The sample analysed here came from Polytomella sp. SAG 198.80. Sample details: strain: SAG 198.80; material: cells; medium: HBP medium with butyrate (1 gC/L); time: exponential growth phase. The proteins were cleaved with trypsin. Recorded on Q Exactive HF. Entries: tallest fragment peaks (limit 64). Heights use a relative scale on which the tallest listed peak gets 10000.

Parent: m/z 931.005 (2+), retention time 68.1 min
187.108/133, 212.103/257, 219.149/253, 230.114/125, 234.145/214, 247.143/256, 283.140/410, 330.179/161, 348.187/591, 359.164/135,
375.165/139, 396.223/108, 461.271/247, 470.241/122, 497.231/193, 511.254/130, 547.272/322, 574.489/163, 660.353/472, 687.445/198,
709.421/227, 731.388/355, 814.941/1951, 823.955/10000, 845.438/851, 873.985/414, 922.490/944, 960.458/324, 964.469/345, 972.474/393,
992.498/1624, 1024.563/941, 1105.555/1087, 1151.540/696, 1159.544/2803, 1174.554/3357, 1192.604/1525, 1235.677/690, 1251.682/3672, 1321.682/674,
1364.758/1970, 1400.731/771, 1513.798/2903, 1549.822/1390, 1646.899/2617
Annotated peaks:
m/z 234.145: y2
m/z 348.187: y3
m/z 461.271: y4
m/z 687.445: y6
m/z 1024.563: y9
m/z 1251.682: y11
m/z 1364.758: y12
m/z 1549.822: y14
m/z 1646.899: y15
m/z 823.955: y15^2
m/z 497.231: b5
m/z 1174.554: b11
m/z 1400.731: b13
m/z 1513.798: b14
m/z 330.179: y3-H2O
m/z 814.941: y15-H2O^2
m/z 187.108: a2
m/z 922.490: prec-NH3^2
m/z 212.103: internal-PN
m/z 283.140: internal-PNA
m/z 396.223: internal-PNAI
Match: DVPNAINILSDILLNSK + a sodium ion in place of a proton (+21.982 Da) (site open)
Chance of being right: 90%
Source protein: mitochondrial processing peptidase (PPAR00522_LOCUS13793, A0A7S0V6E6)